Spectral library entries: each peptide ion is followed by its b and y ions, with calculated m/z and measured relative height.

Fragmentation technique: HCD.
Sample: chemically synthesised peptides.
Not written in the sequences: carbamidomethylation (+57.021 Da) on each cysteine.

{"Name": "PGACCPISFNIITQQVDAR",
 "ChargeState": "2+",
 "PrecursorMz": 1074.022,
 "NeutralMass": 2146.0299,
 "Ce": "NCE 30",
 "MZ": [155.081, 175.119, 226.119, 246.156, 361.183, 386.149, 460.251, 546.180, 588.310, 643.233, 716.369, 756.317, 801.436, 817.416, 843.349, 930.500, 990.417, 1043.584, 1104.460, 1157.627, 1217.544, 1304.696, 1330.628, 1391.728, 1504.812, 1601.865, 1761.895],
 "rel_int": [136, 154, 221, 885, 167, 545, 156, 625, 169, 158, 208, 364, 130, 576, 146, 519, 69, 215, 96, 415, 112, 368, 103, 711, 125, 1000, 142],
 "assignment": ["b2", "y1", "b3", "y2", "y3", "b4", "y4", "b5", "y5", "b6", "y6", "b7", "y14++", "y7", "b8", "y8", "b9", "y9", "b10", "y10", "b11", "y11", "b12", "y12", "y13", "y14", "y15"]}

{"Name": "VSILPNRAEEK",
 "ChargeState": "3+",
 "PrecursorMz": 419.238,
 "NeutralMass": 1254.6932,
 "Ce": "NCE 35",
 "MZ": [147.113, 187.108, 276.155, 300.192, 422.220, 476.235, 478.762, 535.304, 578.820, 632.336, 746.379, 843.432, 956.516],
 "rel_int": [246, 153, 125, 29, 895, 22, 373, 56, 133, 28, 56, 1000, 169],
 "assignment": ["y1", "b2", "y2", "b3", "y7++", "y4", "y8++", "y9++", "y10++", "y5", "y6", "y7", "y8"]}

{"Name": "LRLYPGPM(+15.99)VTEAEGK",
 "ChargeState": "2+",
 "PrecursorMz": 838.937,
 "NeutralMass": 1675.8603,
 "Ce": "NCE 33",
 "MZ": [147.113, 204.134, 270.192, 333.177, 383.277, 399.237, 404.214, 472.755, 522.289, 533.257, 546.340, 566.271, 572.813, 634.304, 637.334, 643.393, 700.414, 737.374, 782.395, 944.502, 977.461, 1043.571, 1131.535, 1144.618, 1273.661, 1344.698, 1473.741, 1530.762],
 "rel_int": [250, 1000, 99, 252, 72, 70, 336, 163, 35, 149, 732, 45, 78, 201, 67, 34, 236, 55, 35, 140, 58, 133, 222, 98, 151, 119, 203, 67],
 "assignment": ["y1", "y2", "b2", "y3", "b3", "b7++", "y4", "b8++", "b9++", "y5", "b4", "y11++", "b10++", "y6", "b11++", "b5", "b6", "b13++", "y14++", "b8", "y9", "b9", "y11", "b10", "b11", "b12", "b13", "b14"]}

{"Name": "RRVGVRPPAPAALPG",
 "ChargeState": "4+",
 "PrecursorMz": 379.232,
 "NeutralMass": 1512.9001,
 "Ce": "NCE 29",
 "MZ": [157.108, 173.092, 286.176, 313.210, 330.542, 362.893, 386.572, 410.251, 447.946, 480.297, 495.309, 543.836, 579.354, 614.873],
 "rel_int": [5, 909, 7, 3, 17, 78, 305, 750, 170, 4, 35, 7, 292, 1000],
 "assignment": ["b2++", "y2", "y3", "b2", "b9+++", "b10+++", "b11+++", "b12+++", "b13+++", "b14+++", "b9++", "b10++", "b11++", "b12++"]}

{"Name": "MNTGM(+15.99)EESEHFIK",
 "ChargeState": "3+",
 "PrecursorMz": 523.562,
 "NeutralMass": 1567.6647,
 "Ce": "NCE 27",
 "MZ": [147.113, 246.091, 260.197, 272.666, 347.138, 380.703, 404.160, 407.265, 445.224, 509.746, 544.324, 583.263, 611.774, 655.245, 662.298, 673.367, 719.319, 760.399, 889.441, 1018.484, 1165.519, 1222.541],
 "rel_int": [152, 337, 90, 20, 52, 56, 7, 86, 11, 42, 105, 139, 479, 17, 1000, 57, 885, 210, 104, 114, 24, 53],
 "assignment": ["y1", "b2", "y2", "y4++", "b3", "y6++", "b4", "y3", "y7++", "y8++", "y4", "y9++", "y10++", "b11++", "y11++", "y5", "y12++", "y6", "y7", "y8", "y9", "y10"]}

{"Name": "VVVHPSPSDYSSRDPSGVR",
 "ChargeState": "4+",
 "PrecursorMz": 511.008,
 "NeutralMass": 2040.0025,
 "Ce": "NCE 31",
 "MZ": [175.119, 199.144, 435.271, 437.230, 474.892, 480.746, 515.294, 536.253, 562.278, 581.940, 614.962, 619.356, 619.792, 647.985, 663.308, 711.834, 755.350, 803.876, 918.468],
 "rel_int": [134, 162, 73, 78, 146, 465, 246, 59, 397, 202, 68, 69, 245, 227, 137, 208, 100, 1000, 159],
 "assignment": ["y1", "b2", "b4", "y8++", "y13+++", "y9++", "y5", "y15+++", "y10++", "y16+++", "y17+++", "b6", "y11++", "y18+++", "y12++", "y13++", "y14++", "y15++", "b9"]}

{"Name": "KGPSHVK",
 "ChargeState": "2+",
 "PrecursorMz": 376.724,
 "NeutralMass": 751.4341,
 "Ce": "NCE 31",
 "MZ": [147.113, 246.181, 254.137, 284.166, 507.267, 567.325, 606.336, 624.346],
 "rel_int": [531, 161, 149, 158, 318, 202, 198, 1000],
 "assignment": ["y1", "y2", "b5++", "y5++", "b5", "y5", "b6", "y6"]}

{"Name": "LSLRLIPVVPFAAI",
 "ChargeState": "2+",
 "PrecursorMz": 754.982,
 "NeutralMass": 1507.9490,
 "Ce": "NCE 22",
 "MZ": [203.139, 314.207, 518.297, 544.863, 618.397, 653.916, 689.434, 696.477, 813.487, 892.598, 991.666, 1235.787, 1306.825],
 "rel_int": [83, 48, 608, 128, 71, 302, 212, 244, 136, 79, 1000, 68, 65],
 "assignment": ["y2", "b3", "y5", "b10++", "b11++", "b12++", "b13++", "b6", "y8", "b8", "b9", "b11", "b12"]}

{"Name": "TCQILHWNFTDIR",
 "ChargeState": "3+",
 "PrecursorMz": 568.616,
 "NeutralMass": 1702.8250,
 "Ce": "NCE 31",
 "MZ": [175.119, 262.086, 288.203, 390.144, 403.230, 504.278, 544.767, 601.309, 651.346, 657.851, 721.881, 765.389, 801.896, 951.468, 1088.527, 1201.611],
 "rel_int": [147, 222, 1000, 61, 51, 77, 259, 124, 119, 120, 154, 257, 102, 320, 164, 77],
 "assignment": ["y1", "b2", "y2", "b3", "y3", "y4", "y8++", "y9++", "y5", "y10++", "y11++", "y6", "y12++", "y7", "y8", "y9"]}

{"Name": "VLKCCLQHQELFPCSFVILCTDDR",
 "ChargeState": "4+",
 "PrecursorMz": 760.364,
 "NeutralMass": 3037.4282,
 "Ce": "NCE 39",
 "MZ": [175.119, 213.160, 251.146, 290.146, 390.171, 405.173, 501.285, 506.221, 584.292, 648.813, 666.251, 705.355, 774.400, 778.889, 779.335, 892.419, 902.459, 950.947, 991.488, 1039.518, 1138.556, 1167.576, 1189.567, 1225.588, 1296.619, 1409.703, 1556.771],
 "rel_int": [884, 224, 62, 839, 51, 156, 66, 294, 161, 379, 949, 578, 81, 519, 1000, 870, 78, 50, 271, 116, 118, 57, 48, 72, 62, 103, 197],
 "assignment": ["y1", "b2", "b4++", "y2", "y6++", "y3", "b4", "y4", "b9++", "b10++", "y5", "b11++", "b6", "b12++", "y6", "y7", "b7", "b15++", "y8", "b8", "y9", "b9", "y19++", "y10", "b10", "b11", "b12"]}

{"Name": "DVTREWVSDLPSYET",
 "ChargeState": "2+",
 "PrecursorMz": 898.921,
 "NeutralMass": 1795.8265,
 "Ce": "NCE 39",
 "MZ": [120.066, 215.103, 249.108, 316.150, 412.171, 443.725, 472.251, 499.203, 596.256, 601.294, 601.296, 709.340, 741.349, 787.373, 841.407, 886.442, 973.474, 1088.501, 1201.585, 1298.638, 1385.670, 1548.733],
 "rel_int": [64, 51, 27, 33, 15, 12, 86, 4, 74, 94, 94, 6, 5, 105, 7, 56, 96, 1000, 97, 5, 21, 3],
 "assignment": ["y1", "b2", "y2", "b3", "y3", "b7++", "b4", "y4", "y5", "b5", "b10++", "y6", "y12++", "b6", "y14++", "b7", "b8", "b9", "b10", "b11", "b12", "b13"]}

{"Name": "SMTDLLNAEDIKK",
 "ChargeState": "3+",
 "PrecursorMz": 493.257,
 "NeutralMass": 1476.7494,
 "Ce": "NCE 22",
 "MZ": [147.113, 194.650, 219.080, 275.208, 320.127, 352.203, 388.292, 409.224, 435.154, 465.766, 503.319, 522.308, 548.238, 579.822, 630.346, 632.361, 661.323, 666.329, 695.866, 703.398, 817.441, 930.525, 1043.609],
 "rel_int": [61, 3, 113, 8, 13, 9, 7, 16, 6, 47, 12, 42, 12, 103, 1000, 22, 6, 6, 49, 27, 59, 22, 6],
 "assignment": ["y1", "y3++", "b2", "y2", "b3", "y6++", "y3", "y7++", "b4", "y8++", "y4", "y9++", "b5", "y10++", "y11++", "y5", "b6", "b12++", "y12++", "y6", "y7", "y8", "y9"]}